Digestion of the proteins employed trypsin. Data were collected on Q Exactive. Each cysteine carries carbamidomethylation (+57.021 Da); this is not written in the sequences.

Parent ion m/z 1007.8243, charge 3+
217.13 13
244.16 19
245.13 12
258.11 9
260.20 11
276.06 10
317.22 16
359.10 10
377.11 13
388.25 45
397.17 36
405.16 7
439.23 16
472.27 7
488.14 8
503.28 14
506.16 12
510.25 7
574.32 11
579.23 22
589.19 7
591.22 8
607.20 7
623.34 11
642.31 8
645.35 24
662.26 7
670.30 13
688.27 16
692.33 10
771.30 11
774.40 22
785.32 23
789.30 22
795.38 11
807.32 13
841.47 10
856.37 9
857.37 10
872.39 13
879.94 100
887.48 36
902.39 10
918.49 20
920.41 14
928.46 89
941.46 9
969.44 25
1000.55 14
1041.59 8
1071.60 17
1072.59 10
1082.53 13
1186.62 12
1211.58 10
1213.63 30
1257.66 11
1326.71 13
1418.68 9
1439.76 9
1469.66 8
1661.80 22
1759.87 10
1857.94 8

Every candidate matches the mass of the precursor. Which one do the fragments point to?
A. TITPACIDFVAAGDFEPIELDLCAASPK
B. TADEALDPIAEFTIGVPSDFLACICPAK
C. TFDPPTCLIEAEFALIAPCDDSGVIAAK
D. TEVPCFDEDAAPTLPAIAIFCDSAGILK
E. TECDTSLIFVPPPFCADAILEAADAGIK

Answer E: TECDTSLIFVPPPFCADAILEAADAGIK. The b and y ions that match come to 2 for A, 0 for B, 0 for C, 1 for D and 18 for E.

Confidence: 99%
Assigned peaks: 217.13 int(PF-CO) | 245.13 int(PF) | 258.11 int(ADA) | 260.20 y2 | 276.06 int(CD) | 317.22 y3 | 359.10 int(CDT-H2O) | 377.11 int(CDT) | 388.25 y4 | 405.16 int(PFC) | 439.23 int(PPPF) | 488.14 b4-H2O | 503.28 y5 | 506.16 b4 | 574.32 y6 | 589.19 b5-H2O | 591.22 int(PFCAD) | 607.20 b5 | 645.35 y7 | 662.26 int(PFCADA) | 670.30 int(PPPFCA) | 688.27 int(PPFCAD) | 774.40 y8 | 789.30 b7-H2O | 807.32 b7 | 879.94 y17^2 | 887.48 y9 | 902.39 b8-H2O | 928.46 y18^2 | 1000.55 y10 | 1071.60 y11 | 1186.62 y12 | 1257.66 y13 | 1661.80 y16